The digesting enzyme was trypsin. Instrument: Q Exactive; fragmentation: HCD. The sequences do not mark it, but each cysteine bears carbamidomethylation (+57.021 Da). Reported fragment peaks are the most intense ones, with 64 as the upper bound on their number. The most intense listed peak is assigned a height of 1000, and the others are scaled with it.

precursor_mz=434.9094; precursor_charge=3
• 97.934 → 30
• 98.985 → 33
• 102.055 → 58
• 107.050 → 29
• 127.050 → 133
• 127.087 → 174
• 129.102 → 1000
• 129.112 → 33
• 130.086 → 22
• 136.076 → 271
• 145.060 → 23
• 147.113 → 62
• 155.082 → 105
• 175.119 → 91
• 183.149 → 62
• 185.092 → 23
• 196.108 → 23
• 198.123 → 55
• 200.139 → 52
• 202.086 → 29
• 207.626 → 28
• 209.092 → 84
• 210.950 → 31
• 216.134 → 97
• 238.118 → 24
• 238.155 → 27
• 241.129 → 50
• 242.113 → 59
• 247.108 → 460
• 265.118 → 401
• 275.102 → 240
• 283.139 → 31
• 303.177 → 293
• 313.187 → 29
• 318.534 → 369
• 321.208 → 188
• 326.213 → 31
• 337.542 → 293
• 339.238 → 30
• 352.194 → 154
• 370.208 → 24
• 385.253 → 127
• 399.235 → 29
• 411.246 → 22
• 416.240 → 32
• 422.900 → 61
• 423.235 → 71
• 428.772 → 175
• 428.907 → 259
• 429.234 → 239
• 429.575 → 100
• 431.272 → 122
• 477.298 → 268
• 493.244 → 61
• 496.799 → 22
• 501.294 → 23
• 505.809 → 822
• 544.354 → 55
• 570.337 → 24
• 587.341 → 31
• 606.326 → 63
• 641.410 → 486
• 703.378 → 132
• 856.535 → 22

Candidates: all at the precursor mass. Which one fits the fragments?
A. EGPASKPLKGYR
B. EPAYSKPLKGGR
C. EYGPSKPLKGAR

Result: C, EYGPSKPLKGAR. For the b and y ions, the match counts are 3 for A, 2 for B and 12 for C.

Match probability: 99%
Labelled peaks:
- 102.06: a1+
- 127.09: int. GP-CO
- 129.11: immonium R
- 136.08: immonium Y
- 155.08: int. GP
- 175.12: y1+
- 185.09: int. PS
- 198.12: int. SK-H2O
- 207.63: y4-NH3++
- 216.13: int. SK
- 242.11: int. GPS
- 265.12: a2+
- 275.10: b2-H2O+
- 303.18: y3+
- 313.19: int. PSK
- 318.53: y9+++
- 321.21: y6++
- 337.54: y10+++
- 339.24: int. KPL
- 370.21: int. GPSK
- 385.25: y7++
- 428.77: y8++
- 428.91: prec-H2O+++
- 429.23: prec-NH3+++
- 431.27: y4+
- 477.30: y9++
- 496.80: y10-H2O++
- 505.81: y10++
- 544.35: y5+
- 587.34: y11++
- 641.41: y6+
- 856.54: y8+